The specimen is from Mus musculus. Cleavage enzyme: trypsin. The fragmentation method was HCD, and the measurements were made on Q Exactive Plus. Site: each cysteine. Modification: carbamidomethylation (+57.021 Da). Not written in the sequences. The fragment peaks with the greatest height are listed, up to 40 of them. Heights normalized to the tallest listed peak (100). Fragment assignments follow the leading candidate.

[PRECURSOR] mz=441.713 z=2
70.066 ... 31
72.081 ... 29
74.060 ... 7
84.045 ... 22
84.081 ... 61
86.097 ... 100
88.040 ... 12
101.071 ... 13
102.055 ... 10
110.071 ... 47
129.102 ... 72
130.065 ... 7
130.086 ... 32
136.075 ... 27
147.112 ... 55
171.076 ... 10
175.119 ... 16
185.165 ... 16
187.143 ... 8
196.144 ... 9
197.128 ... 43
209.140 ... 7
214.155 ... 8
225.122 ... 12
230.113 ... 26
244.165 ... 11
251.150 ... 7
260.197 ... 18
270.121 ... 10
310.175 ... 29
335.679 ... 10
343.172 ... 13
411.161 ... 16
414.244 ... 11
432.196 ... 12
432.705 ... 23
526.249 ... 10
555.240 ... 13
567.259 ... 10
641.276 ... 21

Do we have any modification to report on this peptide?
No, none to report.

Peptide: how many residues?
The peptide is 7 residues long.

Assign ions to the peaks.
147.112 → y1
310.175 → y2
526.249 → y4
641.276 → y5
129.102 → y1-H2O
130.086 → y1-NH3
225.122 → b2-NH3
555.240 → b5-H2O
101.071 → a1
214.155 → a2
432.705 → prec-H2O++
84.045 → imm(E-H2O)
84.081 → imm(K-NH3)
86.097 → imm(L/I)
88.040 → imm(D)
102.055 → imm(E)
136.075 → imm(Y)

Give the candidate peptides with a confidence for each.
QLDSEYK (firm, 98%)

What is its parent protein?
Transmembrane protein 19 (Tmem19, Q91W52), residues 120 to 126.